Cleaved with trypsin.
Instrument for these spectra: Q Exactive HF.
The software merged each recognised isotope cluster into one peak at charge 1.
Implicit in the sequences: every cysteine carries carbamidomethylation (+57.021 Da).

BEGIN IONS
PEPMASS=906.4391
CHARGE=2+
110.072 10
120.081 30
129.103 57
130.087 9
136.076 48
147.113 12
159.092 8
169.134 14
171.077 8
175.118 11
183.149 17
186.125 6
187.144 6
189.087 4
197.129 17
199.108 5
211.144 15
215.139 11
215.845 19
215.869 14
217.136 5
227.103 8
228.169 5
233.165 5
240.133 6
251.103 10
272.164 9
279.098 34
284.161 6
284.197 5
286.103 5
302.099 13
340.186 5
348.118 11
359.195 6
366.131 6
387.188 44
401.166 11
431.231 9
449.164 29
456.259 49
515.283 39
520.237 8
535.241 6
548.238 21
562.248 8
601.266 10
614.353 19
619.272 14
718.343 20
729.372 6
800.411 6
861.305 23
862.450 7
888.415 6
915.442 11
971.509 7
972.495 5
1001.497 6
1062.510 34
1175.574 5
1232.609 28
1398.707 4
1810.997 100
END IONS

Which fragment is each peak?
387.188: y4, 515.283: y5, 614.353: y6, 729.372: y7, 800.411: y8, 915.442: y9, 1062.510: y10, 1175.574: y11, 1232.609: y12, 279.098: b2, 366.131: b3, 348.118: b3-H2O, 449.164: b4-H2O, 562.248: b5-H2O, 619.272: b6-H2O, 251.103: a2, 284.197: internal-LGI, 302.099: internal-DAD, 359.195: internal-STLG, 401.166: internal-DADV, 120.081: imm. F, 136.076: imm. Y

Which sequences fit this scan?
1. YDSTLGIFDADVKPVGD - 0.99

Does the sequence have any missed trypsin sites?
No missed sites.

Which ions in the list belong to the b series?
b2 and b3.

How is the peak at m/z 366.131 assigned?
m/z: 366.131 | Ion: b3 | Description: the first 3 residues (YDS), charge 1+

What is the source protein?
Glyceraldehyde-3-phosphate dehydrogenase (LOC100846055, A0A0Q3GPX9), residues 123 to 139.